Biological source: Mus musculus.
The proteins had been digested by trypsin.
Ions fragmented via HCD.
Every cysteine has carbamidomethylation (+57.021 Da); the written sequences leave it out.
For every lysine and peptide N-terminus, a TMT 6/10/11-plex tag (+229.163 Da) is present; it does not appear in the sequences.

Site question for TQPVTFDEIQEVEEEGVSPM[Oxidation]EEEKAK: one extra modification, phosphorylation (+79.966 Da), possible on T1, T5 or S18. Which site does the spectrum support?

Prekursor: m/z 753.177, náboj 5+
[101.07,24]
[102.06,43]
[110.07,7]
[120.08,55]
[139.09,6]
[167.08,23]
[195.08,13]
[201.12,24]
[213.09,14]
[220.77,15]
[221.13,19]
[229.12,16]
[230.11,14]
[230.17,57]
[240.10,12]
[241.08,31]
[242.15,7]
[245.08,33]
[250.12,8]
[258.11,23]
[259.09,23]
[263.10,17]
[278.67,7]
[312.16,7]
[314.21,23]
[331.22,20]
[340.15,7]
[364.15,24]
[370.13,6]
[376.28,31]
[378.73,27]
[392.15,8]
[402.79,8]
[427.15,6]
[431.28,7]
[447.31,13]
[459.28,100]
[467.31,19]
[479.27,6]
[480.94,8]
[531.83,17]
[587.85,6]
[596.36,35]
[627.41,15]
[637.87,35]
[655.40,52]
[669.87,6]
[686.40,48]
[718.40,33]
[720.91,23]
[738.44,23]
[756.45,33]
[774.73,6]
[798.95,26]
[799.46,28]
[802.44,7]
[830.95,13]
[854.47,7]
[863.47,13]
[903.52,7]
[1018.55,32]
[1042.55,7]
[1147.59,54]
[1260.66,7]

S18, not T5, is consistent with b5 at 756.45, b6 at 903.52 and b7 at 1018.55. b2 at 459.28, b4 at 655.40 and b5 at 756.45: consistent with S18, not with T1. The modification lies on S18, hence TQPVTFDEIQEVEEEGVS[Phospho]PM[Oxidation]EEEKAK.

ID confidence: high, 99%
Assignments:
immonium Q 101.07
immonium E 102.06
immonium F 120.08
int. VT 201.12
int. EV 229.12
int. QE-CO 230.11
cleaved tag 230.17
int. QE-H2O 240.10
int. EE-H2O 241.08
int. IQ 242.15
int. DE 245.08
int. QE 258.11
int. EE 259.09
int. FD 263.10
b1 331.22
int. TFD 364.15
y1 376.28
int. FDE 392.15
y3^2 402.79
a2 431.28
y2 447.31
b2 459.28
y4^2 467.31
y8^3 479.27
y5^2 531.83
y6^2 596.36
a4 627.41
y7-CH4SO^2 637.87
b4 655.40
y7^2 669.87
y8-CH4SO^2 686.40
y8^2 718.40
b5-H2O 738.44
b5 756.45
y10-H3PO4^2 802.44
y11-H3PO4^2 830.95
b6 903.52
b7 1018.55
b8 1147.59
b9 1260.66